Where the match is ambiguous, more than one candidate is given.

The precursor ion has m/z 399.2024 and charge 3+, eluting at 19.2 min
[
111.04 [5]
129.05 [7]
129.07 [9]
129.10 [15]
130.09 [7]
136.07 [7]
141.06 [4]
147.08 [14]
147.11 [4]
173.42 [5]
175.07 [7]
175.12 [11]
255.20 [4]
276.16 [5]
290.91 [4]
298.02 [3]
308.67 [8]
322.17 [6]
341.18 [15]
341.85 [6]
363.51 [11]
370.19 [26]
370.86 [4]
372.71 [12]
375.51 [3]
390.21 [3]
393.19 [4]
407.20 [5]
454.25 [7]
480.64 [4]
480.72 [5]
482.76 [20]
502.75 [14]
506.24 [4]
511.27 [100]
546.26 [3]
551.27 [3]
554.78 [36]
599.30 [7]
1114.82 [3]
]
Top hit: SSGGYKGNNRR (prob. 99%)
Molecular formula: C47H78N20O17; Theoretical neutral mass: 1194.5854 Da; Bond coverage: 7 of 10; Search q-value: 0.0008; Protein: RNA-binding protein KhpB (jag, A0ABV1D6B2); Species: Enterocloster hominis; Neutral mass: 1194.585 Da
Assignments:
y9(2+)	511.27
y10(2+)	554.78
y10(3+)	370.19
y8(2+)	482.76
y9(3+)	341.18
y9-17(2+)	502.75
a2	147.08
y6(2+)	372.71
y1	175.12
y5(2+)	308.67
y5-17	599.30
b2	175.07
imm(Y)	136.07
y7(2+)	454.25
y8(3+)	322.17

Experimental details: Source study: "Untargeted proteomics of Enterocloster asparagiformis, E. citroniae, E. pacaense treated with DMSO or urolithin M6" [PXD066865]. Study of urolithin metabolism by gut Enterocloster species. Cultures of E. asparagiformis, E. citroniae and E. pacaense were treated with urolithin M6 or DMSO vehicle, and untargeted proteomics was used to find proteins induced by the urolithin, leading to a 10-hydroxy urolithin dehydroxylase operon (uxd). Conditions of this sample: material: cell lysate; treatment: vehicle (DMSO); time: 4 h. Cleavage enzyme: trypsin. Data were collected on Orbitrap Fusion.